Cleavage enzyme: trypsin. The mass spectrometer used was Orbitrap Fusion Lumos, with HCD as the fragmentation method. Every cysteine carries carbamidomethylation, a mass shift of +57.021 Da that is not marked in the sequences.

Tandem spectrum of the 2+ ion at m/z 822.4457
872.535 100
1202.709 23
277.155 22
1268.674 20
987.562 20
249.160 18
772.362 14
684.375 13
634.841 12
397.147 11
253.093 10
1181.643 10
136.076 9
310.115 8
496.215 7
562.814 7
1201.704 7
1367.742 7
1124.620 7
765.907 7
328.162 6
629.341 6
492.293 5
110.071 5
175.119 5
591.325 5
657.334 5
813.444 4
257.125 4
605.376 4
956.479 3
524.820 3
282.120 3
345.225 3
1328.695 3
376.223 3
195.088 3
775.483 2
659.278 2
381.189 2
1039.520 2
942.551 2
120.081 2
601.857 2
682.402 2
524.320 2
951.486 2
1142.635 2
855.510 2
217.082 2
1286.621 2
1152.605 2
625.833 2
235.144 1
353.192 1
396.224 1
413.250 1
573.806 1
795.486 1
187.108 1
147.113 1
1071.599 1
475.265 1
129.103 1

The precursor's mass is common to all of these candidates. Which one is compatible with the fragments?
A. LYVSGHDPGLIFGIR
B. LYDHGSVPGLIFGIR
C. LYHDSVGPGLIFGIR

Choice A (LYVSGHDPGLIFGIR). The matched b and y ions number 22 for A, 13 for B and 13 for C.

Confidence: 99%
Fragment matches:
110.07 → H immonium
120.08 → F immonium
136.08 → Y immonium
175.12 → y1+
187.11 → int VS
195.09 → int GH
249.16 → a2+
253.09 → int HD
277.16 → b2+
282.12 → int SGH
310.12 → int GHD
345.23 → y3+
376.22 → b3+
381.19 → int VSGH
397.15 → int SGHD
475.27 → y4-NH3+
492.29 → y4+
562.81 → y10++
591.33 → y11++
605.38 → y5+
625.83 → y12-H2O++
629.34 → a6+
634.84 → y12++
657.33 → b6+
684.38 → y13++
765.91 → y14++
772.36 → b7+
775.48 → y7+
813.44 → prec-H2O++
855.51 → y8-NH3+
872.54 → y8+
987.56 → y9+
1039.52 → b10+
1124.62 → y10+
1152.61 → b11+
1181.64 → y11+
1268.67 → y12+
1367.74 → y13+